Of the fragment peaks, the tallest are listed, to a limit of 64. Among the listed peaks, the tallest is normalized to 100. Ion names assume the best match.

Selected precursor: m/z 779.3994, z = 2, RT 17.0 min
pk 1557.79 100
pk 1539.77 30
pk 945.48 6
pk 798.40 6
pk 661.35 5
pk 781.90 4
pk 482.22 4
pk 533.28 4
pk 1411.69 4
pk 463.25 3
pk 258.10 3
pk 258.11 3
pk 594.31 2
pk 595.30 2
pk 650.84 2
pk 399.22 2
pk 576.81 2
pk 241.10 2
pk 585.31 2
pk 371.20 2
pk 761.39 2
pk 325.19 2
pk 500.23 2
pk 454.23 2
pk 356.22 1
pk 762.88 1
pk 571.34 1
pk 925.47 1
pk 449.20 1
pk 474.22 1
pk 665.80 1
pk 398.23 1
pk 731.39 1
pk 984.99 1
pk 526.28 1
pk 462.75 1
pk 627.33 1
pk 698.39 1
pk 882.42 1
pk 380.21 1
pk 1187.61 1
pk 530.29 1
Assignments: {"y5": 533.28, "y6": 661.35, "y7": 798.40, "y8": 945.48, "y10": 1187.61, "y10^2": 594.31, "y11^2": 650.84, "b2": 258.11, "b3": 371.20, "b4": 500.23, "b12": 1411.69, "y10-H2O^2": 585.31, "b4-H2O": 482.22, "b5-H2O": 595.30, "precursor": 1557.79, "int(IEL)": 356.22, "int(LFHQ)": 526.28}
Peptide: EQIELFHQLSGEK
Confidence: high, 99%
PTMs: none; Molecular formula: C69H108N18O23; Error: +0.5 ppm; Bond coverage: 8 of 12; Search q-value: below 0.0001; From protein: Phospholipid:diacylglycerol acyltransferase (LRO1, P40345); Location: 305-317; Organism: Saccharomyces cerevisiae; Neutral mass: 1556.784 Da

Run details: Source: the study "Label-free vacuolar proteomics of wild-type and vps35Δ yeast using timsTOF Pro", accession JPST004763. Material from Saccharomyces cerevisiae was analysed. Sample conditions: strain: BY4741; material: isolated vacuoles; genotype: vps35 deletion; time: stationary phase. Digestion protease: trypsin. What were the spectra measured on? timsTOF Pro.